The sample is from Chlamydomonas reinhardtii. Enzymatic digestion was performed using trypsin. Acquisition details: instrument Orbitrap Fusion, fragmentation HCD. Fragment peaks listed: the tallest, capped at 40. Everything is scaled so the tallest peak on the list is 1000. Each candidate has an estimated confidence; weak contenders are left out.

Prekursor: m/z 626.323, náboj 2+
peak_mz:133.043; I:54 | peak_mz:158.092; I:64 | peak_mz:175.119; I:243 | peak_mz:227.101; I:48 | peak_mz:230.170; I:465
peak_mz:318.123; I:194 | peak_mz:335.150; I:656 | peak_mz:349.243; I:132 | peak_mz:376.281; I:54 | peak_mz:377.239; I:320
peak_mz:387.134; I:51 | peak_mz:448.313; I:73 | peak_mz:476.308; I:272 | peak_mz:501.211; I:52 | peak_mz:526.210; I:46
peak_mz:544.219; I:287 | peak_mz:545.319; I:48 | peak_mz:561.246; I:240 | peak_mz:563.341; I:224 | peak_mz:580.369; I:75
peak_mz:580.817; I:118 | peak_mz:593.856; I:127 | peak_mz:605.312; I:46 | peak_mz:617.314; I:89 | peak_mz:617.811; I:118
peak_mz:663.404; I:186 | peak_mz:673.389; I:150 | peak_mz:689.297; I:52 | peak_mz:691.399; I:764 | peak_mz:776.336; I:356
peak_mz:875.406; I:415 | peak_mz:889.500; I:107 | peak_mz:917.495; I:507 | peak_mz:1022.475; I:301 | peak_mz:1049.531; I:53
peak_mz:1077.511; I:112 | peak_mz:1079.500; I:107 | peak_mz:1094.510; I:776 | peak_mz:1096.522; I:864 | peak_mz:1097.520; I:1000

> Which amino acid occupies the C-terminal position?
The residue is arginine (R).

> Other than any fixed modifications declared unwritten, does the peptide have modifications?
Reportable modification: yes; a TMT 6/10/11-plex tag on the N-terminus and carbamidomethylation on C7.

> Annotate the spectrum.
691.399 -> b4; 335.150 -> y2; 917.495 -> b6; 230.170 -> tag ion; 875.406 -> y7; 776.336 -> y6; 377.239 -> b1; 544.219 -> y4-NH3; 476.308 -> b2; 175.119 -> y1; 561.246 -> y4; 563.341 -> b3; 318.123 -> y2-NH3; 663.404 -> a4; 673.389 -> b4-H2O; 349.243 -> a1; 617.811 -> prec-NH3^2+; 889.500 -> a6; 617.314 -> prec-H2O^2+; 448.313 -> a2; 158.092 -> y1-NH3; 133.043 -> C(cam) immonium; 387.134 -> internal-PEC[Carbamidomethyl]; 227.101 -> internal-PE

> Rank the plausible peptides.
[TMT6plex]-FVSQPEC[Carbamidomethyl]R
Conf.: high

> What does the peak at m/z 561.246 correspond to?
m/z 561.246 represents y4, namely the last 4 residues (PECR), charge 1+.

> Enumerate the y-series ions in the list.
y1, y2, y4, y6 and y7.